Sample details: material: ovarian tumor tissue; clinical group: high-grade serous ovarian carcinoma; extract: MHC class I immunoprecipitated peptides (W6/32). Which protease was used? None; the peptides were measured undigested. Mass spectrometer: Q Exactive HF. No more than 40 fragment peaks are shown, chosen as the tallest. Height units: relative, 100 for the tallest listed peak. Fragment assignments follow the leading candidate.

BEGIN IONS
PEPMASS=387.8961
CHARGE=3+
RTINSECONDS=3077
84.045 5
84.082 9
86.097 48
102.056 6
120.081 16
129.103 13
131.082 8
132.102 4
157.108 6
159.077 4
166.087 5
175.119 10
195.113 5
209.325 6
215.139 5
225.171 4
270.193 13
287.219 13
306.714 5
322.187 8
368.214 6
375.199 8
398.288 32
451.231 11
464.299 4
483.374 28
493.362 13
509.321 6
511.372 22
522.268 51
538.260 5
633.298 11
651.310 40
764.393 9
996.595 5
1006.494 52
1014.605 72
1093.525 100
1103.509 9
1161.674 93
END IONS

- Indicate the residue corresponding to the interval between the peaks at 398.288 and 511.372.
  The interval measures 113.084 and matches leucine or isoleucine (L/I), residue mass 113.084.

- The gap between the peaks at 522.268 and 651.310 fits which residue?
  The gap amounts to 129.042; the matching residue is glutamate (E) at residue mass 129.043.

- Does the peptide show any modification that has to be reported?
  No modifications to list.

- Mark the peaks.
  {"84.045": "immonium E-H2O", "84.082": "immonium K-NH3", "86.097": "immonium L/I", "102.056": "immonium E", "120.081": "immonium F", "166.087": "y1", "270.193": "b2", "322.187": "y2", "398.288": "b3", "451.231": "y3", "483.374": "a4", "493.362": "b4-H2O", "511.372": "b4", "522.268": "y4", "633.298": "y5-H2O", "651.310": "y5", "764.393": "y6", "996.595": "b8", "1161.674": "precursor"}

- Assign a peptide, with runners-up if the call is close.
  RIKLEAERF, 99%

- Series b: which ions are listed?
  b2, b3, b4 and b8.

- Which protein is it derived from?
  Serine--tRNA ligase, cytoplasmic (SARS1, P49591), residues 121 to 129.

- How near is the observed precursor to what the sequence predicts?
  Against the calculated m/z of 387.8961, the error is -0.1 ppm.